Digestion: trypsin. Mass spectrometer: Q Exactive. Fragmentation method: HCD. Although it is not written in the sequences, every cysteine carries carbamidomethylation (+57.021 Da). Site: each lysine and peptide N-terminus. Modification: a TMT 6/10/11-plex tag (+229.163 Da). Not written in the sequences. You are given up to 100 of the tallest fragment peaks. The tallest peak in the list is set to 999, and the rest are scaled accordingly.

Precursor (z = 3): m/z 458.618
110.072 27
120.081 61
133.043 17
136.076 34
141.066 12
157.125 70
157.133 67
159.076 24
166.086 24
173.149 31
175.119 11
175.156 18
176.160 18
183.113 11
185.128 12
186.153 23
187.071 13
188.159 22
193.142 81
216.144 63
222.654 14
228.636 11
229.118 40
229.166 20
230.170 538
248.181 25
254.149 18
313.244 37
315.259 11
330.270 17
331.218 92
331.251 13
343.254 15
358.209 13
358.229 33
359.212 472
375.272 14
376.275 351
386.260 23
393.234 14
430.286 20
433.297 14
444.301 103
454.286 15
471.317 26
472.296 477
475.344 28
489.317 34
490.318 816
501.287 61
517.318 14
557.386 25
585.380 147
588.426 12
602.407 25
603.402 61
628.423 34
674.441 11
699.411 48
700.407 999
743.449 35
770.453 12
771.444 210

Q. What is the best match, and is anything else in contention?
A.
  Q(deam)IIDAINK (confident)

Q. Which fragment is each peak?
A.
376.275 → y1
490.318 → y2
603.402 → y3
674.441 → y4
359.212 → b1
472.296 → b2
585.380 → b3
700.407 → b4
771.444 → b5
454.286 → b2-H2O
331.218 → a1
444.301 → a2
557.386 → a3
743.449 → a5
157.133 → int(AI-CO)
159.076 → int(DA-CO)
185.128 → int(AI)
187.071 → int(DA)
229.118 → int(ID)
230.170 → cleaved tag

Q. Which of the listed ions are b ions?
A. b1, b2, b3, b4 and b5.

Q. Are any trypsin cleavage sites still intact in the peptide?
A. None present.

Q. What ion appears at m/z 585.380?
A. m/z 585.380, ion b3, the first 3 residues (QII), charge 1+.